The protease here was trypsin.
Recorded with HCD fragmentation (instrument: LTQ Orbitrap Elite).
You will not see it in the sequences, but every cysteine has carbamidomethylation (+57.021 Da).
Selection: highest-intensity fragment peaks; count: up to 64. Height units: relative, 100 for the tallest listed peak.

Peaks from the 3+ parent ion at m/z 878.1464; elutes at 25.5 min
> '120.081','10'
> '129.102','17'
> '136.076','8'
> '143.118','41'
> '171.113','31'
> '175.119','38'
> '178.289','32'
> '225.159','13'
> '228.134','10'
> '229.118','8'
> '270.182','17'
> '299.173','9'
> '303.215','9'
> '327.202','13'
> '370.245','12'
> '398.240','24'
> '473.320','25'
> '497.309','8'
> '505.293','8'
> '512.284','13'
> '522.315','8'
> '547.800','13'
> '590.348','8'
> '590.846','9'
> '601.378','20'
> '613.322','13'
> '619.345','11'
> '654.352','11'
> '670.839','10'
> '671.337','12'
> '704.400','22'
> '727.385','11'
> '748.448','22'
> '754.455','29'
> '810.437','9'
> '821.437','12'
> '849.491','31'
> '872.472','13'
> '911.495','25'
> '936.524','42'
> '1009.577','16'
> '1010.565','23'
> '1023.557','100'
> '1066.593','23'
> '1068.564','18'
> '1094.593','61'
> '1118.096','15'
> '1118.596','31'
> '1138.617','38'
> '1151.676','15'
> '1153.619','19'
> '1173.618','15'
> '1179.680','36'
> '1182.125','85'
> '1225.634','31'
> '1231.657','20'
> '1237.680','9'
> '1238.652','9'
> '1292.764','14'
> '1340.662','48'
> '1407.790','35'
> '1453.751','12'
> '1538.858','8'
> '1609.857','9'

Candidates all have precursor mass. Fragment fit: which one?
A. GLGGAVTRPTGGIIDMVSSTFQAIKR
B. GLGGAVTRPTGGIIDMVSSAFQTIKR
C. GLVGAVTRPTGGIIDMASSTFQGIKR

Choice C (GLVGAVTRPTGGIIDMASSTFQGIKR). b and y ions matched in the spectrum: 5 for A, 5 for B and 37 for C.

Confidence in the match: 0.99
Fragment annotation: 120.081 [immonium F], 143.118 [a2+], 171.113 [b2+], 175.119 [y1+], 228.134 [VGA internal], 229.118 [ID internal], 270.182 [b3+], 299.173 [QGI internal], 303.215 [y2+], 327.202 [b4+], 370.245 [a5+], 398.240 [b5+], 473.320 [y4+], 497.309 [b6+], 505.293 [b11++], 512.284 [y9++], 547.800 [y10++], 590.348 [b13++], 590.846 [b13++ isotope], 601.378 [y5+], 613.322 [y11++], 670.839 [y12++], 671.337 [y12++ isotope], 704.400 [b15++], 727.385 [y13++], 748.448 [y6+], 754.455 [b8+], 849.491 [y7+], 872.472 [precursor-NH3+++], 936.524 [y8+], 1009.577 [b11+], 1023.557 [y9+], 1066.593 [b12+], 1068.564 [y20++], 1094.593 [y10+], 1118.096 [y21++], 1118.596 [y21++ isotope], 1153.619 [y22++], 1173.618 [y23-NH3++], 1179.680 [b13+], 1182.125 [y23++], 1225.634 [y11+], 1231.657 [y24++], 1292.764 [b14+], 1340.662 [y12+], 1407.790 [b15+], 1453.751 [y13+], 1609.857 [b17+]